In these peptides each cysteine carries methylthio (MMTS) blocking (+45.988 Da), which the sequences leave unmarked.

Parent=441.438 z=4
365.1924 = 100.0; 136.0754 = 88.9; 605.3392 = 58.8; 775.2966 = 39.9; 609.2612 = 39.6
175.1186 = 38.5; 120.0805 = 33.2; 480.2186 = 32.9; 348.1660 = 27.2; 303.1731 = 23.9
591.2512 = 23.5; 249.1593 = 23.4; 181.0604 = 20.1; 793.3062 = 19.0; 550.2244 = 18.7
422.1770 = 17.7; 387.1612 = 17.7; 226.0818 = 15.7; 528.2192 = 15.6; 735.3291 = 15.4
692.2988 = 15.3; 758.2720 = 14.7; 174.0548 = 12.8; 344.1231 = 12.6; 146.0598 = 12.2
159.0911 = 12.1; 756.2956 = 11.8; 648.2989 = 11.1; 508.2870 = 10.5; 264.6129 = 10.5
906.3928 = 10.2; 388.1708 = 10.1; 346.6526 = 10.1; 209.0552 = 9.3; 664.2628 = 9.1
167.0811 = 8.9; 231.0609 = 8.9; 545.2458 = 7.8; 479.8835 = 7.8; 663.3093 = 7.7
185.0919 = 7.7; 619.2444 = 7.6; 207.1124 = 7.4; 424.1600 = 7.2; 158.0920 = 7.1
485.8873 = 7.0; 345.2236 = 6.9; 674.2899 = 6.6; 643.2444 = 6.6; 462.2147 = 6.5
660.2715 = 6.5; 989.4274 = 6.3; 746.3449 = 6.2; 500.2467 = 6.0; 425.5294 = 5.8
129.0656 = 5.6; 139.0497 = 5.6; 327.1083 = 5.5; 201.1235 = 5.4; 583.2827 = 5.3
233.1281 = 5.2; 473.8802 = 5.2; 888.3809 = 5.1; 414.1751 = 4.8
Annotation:
175.1186: y1
365.1924: y2
480.2186: y3
609.2612: y4
756.2956: y5
793.3062: b6
906.3928: b7
158.0920: y1-NH3
348.1660: y2-NH3
591.2512: y4-H2O
692.2988: y5-CH4SO
226.0818: b2-H2O
660.2715: b5-H2O
775.2966: b6-H2O
888.3809: b7-H2O
989.4274: b8-H2O
231.0609: internal DD
387.1612: internal RDD
500.2467: internal RDDL
550.2244: internal YRDD
136.0754: Imm-Y
159.0911: Imm-W
Interpretation: ENYRDDLTM[Oxidation]EDW[Trp->Kynurenin]R
How sure: high
Modified residues: oxidation on M9 and oxidation to kynurenine on W12
Chemical formula: C72H107N21O29S
Monoisotopic mass: 1761.7264 Da
Matched intensity: 53%
Residues the ladder does not order: E1-D6

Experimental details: The sample under study is from Marchantia polymorpha. The peptides result from digestion with trypsin. Measured on Orbitrap Exploris 480 (HCD).